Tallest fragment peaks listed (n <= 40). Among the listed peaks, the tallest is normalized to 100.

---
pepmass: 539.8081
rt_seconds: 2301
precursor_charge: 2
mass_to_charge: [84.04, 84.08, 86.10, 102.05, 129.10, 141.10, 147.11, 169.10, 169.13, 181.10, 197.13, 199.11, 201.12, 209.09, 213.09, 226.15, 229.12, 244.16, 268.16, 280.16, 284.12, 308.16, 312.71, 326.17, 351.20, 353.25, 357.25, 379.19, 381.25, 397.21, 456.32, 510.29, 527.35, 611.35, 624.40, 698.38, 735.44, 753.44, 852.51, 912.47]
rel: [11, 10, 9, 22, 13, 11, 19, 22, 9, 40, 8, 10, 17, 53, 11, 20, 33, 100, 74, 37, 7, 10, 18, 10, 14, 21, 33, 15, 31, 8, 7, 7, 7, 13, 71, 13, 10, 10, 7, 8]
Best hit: EPVEPAVLPK [99%]
Modified residues: none | Formula: C50H83N11O15 | Theoretical neutral mass: 1077.6070 Da | Precursor mass error: -5.0 ppm | Intensity explained: 74% | Species: Nitrospira moscoviensis | Observed mass: 1077.602 Da
Labelled peaks: y2 244.16 | PAV internal 268.16 | y6 624.40 | b2-H2O 209.09 | y3 357.25 | VE internal 229.12 | PAVL internal 381.25 | a1 102.05 | y2-H2O 226.15 | y1 147.11 | y6++ 312.71 | VE-CO internal 201.12 | y1-H2O 129.10 | imm(E-H2O) 84.04 | b3 326.17 | imm(K-NH3) 84.08 | y7-H2O 735.44 | b3-H2O 308.16 | a2 199.11 | y7 753.44 | imm(L/I) 86.10 | PV-CO internal 169.13 | PV internal 197.13 | VEPA internal 397.21 | y8 852.51 | y5 527.35 | y4 456.32
Likely also present: APDVSPEIPR [z=2] - b2 169.10 | b3 284.12 | y5 611.35 | y6 698.38 | y8 912.47

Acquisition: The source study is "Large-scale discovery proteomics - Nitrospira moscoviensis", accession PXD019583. Sample source (organism): Nitrospira moscoviensis. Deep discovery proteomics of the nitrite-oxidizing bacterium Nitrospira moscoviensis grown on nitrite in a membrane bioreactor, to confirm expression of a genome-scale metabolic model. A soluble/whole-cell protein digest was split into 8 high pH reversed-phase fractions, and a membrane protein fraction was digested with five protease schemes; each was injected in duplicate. Experimental condition: run type: fraction series; strain: M-1; genome: NZ_CP011801.1; material: cells; medium: NOB mineral salts medium with nitrite; setting: membrane bioreactor, steady state; extract: soluble protein fraction, high pH reversed-phase fractionated; fraction: high pH fraction 2. Peptides were generated by digestion with trypsin. Instrument: Q Exactive.